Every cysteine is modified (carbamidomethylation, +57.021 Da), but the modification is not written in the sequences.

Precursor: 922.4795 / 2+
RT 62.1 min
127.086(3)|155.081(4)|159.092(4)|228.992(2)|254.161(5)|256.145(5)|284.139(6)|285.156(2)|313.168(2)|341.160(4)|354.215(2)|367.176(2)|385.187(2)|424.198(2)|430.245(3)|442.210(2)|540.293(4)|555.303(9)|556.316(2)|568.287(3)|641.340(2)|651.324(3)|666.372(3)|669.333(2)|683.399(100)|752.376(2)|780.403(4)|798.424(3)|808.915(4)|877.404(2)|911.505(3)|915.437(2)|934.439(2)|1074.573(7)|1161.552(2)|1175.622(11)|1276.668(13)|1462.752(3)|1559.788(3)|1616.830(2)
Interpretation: GGIGPWTTYIDPRPWK, secure
Mods: none | Formula: C88H126N22O22 | Cleavages seen: 10 of 15 | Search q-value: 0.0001 | Measured neutral mass: 1842.944 Da | Order not shown by the fragments: G1-I3, P12-R13, P14-K16
Marked peaks: 127.086 is internal-GP-CO; 155.081 is internal-GP; 159.092 is imm. W; 254.161 is internal-PR; 256.145 is internal-PW-CO; 284.139 is internal-PW; 285.156 is b4; 341.160 is internal-GPW; 367.176 is internal-PWT-H2O; 385.187 is internal-PWT; 430.245 is y3; 442.210 is internal-GPWT; 540.293 is a6; 568.287 is b6; 641.340 is a7; 651.324 is b7-H2O; 666.372 is y5-NH3; 669.333 is b7; 683.399 is y5; 752.376 is b8-H2O; 780.403 is y12(2+); 798.424 is y6; 808.915 is y13(2+); 911.505 is y7; 915.437 is b9-H2O; 1074.573 is y8; 1161.552 is b11; 1175.622 is y9; 1276.668 is y10; 1462.752 is y11; 1559.788 is y12; 1616.830 is y13

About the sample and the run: Sample conditions: organism: Metallosphaera javensis; material: whole cells; treatment: none (host monoculture). Peptides were produced with trypsin as the protease. Precursors were fragmented using HCD; instrument: Orbitrap Exploris 480.